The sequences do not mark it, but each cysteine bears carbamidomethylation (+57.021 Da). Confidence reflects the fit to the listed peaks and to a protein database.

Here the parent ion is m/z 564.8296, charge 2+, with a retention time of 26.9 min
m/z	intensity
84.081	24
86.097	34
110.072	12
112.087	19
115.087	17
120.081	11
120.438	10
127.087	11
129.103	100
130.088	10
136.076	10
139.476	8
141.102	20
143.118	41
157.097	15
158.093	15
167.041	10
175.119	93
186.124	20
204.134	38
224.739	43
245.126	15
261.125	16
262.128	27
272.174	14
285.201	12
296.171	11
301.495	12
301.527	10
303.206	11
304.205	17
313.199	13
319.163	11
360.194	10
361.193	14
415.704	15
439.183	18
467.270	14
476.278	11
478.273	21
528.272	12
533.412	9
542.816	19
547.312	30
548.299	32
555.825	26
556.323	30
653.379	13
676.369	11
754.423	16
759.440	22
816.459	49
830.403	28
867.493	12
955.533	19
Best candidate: GVRGPSVTLSR - 99%
Chemical formula: C47H85N17O15; Bonds covered: 8 of 10; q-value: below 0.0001
Assignments: 129.103 (a2), 175.119 (y1), 816.459 (y8), 86.097 (Imm-L/I), 556.323 (precursor-NH3²⁺), 555.825 (precursor-H2O²⁺), 759.440 (y7), 478.273 (y9-NH3²⁺), 955.533 (y9-NH3), 112.087 (Imm-R-NH3), 754.423 (b8), 157.097 (b2), 245.126 (y2-NH3), 158.093 (y1-NH3), 467.270 (b5), 313.199 (b3), 653.379 (b7), 867.493 (b9), 285.201 (a3), 476.278 (y4), 296.171 (b3-NH3)

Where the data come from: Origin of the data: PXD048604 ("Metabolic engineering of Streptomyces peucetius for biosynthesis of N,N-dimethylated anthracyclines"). Sample from Streptomyces peucetius subsp. caesius. Cleavage enzyme: trypsin. Acquisition details: instrument Q Exactive HF, fragmentation HCD.